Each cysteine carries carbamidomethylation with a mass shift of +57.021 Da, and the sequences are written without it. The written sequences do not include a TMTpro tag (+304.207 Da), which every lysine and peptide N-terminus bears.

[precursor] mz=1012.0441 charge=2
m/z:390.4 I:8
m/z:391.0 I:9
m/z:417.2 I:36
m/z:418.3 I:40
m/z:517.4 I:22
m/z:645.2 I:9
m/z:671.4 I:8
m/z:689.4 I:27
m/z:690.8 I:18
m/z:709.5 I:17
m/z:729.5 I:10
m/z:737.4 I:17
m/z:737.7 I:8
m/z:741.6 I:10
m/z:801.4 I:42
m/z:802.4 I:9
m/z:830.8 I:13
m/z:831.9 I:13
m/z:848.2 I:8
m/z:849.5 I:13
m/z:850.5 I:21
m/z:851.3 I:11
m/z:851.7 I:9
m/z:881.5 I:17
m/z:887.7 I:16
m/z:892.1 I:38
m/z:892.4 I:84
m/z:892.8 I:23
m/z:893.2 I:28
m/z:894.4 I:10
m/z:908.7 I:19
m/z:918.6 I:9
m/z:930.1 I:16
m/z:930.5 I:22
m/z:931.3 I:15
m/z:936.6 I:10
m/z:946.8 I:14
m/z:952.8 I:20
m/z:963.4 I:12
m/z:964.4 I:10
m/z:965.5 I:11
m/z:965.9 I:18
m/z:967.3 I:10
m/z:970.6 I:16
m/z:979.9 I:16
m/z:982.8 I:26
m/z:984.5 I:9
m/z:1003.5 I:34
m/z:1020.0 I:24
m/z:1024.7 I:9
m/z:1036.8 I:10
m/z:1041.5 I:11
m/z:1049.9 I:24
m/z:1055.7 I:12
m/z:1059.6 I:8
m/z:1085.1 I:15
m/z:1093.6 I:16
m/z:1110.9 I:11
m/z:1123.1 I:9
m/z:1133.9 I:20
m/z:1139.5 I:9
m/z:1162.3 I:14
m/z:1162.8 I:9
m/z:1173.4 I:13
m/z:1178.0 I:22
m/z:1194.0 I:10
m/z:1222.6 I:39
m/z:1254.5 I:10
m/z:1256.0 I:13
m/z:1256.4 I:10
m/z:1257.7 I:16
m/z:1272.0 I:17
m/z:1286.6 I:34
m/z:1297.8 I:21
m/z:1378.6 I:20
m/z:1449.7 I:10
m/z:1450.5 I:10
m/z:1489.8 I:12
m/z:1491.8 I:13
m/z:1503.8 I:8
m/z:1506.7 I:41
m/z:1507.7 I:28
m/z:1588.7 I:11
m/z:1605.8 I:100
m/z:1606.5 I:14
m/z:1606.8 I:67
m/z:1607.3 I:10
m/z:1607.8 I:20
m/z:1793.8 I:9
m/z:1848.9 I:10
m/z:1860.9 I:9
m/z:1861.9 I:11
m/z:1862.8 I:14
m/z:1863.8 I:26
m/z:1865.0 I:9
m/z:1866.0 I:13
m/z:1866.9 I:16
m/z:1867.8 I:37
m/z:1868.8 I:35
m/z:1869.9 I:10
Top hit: IVGYLNEEGVLDQNR - 99%
Calculated monoisotopic mass: 2022.0707 Da | Precursor mass error: +1.5 ppm | Explained intensity: 33% | Bonds covered: 12 of 14 | Measured neutral mass: 2022.074 Da | Residues whose order the peaks leave open: G9-V10, Q13-N14
Assignments:
y3: 417.2
b1: 418.3
b2: 517.4
y5: 645.2
a4: 709.5
b4: 737.4
y7: 801.4
y7 13C: 802.4
b5: 850.5
y8: 930.5
y8 13C: 931.3
a6: 936.6
y9: 1059.6
b7: 1093.6
y10: 1173.4
b8: 1222.6
y11: 1286.6
b10: 1378.6
y12: 1449.7
b11: 1491.8
y13: 1506.7
y13 13C: 1507.7
y14-NH3 or b12-H2O: 1588.7
y14: 1605.8
b14: 1848.9

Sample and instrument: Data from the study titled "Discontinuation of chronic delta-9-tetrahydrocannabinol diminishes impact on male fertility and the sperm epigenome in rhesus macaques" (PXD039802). Sample from Macaca mulatta. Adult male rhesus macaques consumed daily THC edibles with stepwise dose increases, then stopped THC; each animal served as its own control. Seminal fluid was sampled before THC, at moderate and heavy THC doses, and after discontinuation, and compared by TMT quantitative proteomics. Conditions of this sample: run type: fraction series; material: seminal fluid; mixed conditions: pre-THC, moderate THC, heavy THC and post-discontinuation samples plus pooled reference. Proteolytic enzyme: trypsin. Source instrument: Orbitrap Fusion. Fragment tolerance: 0.5 m/z.